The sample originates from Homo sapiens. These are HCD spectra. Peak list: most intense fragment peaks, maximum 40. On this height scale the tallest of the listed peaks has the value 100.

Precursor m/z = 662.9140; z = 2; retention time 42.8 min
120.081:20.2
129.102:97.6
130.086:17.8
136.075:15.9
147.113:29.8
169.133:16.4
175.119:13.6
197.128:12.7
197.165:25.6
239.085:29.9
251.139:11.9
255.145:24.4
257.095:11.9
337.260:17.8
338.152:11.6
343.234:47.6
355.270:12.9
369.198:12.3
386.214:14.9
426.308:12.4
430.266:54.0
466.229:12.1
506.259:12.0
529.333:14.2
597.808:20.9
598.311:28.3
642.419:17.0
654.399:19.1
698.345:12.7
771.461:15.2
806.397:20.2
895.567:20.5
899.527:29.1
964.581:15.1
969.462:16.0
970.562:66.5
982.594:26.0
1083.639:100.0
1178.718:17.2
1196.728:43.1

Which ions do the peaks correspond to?
129.102 y1-H2O+ | 130.086 y1-NH3+ | 147.113 y1+ | 169.133 int(PV-CO) | 197.128 int(PV) | 337.260 b3-H2O+ | 343.234 y3+ | 355.270 b3+ | 426.308 b4+ | 430.266 y4+ | 529.333 y5+ | 642.419 y6+ | 654.399 precursor-NH3++ | 771.461 y7+ | 895.567 b8+ | 899.527 y8+ | 964.581 b9-H2O+ | 970.562 y9+ | 982.594 b9+ | 1083.639 y10+ | 1178.718 b11+ | 1196.728 y11+

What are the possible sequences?
1) KLLAQQ[+0.9840]LVSPVK, probable, 95%

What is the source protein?
Malonyl-CoA-acyl carrier protein transacylase, mitochondrial (MCAT, Q8IVS2), residues 314 to 325.

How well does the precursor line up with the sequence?
m/z (calc) = 662.9136; error = +0.6 ppm.

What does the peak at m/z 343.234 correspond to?
m/z 343.234 represents y3+, namely the last 3 residues (PVK), charge 1+.

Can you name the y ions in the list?
y1, y3, y4, y5, y6, y7, y8, y9, y10 and y11.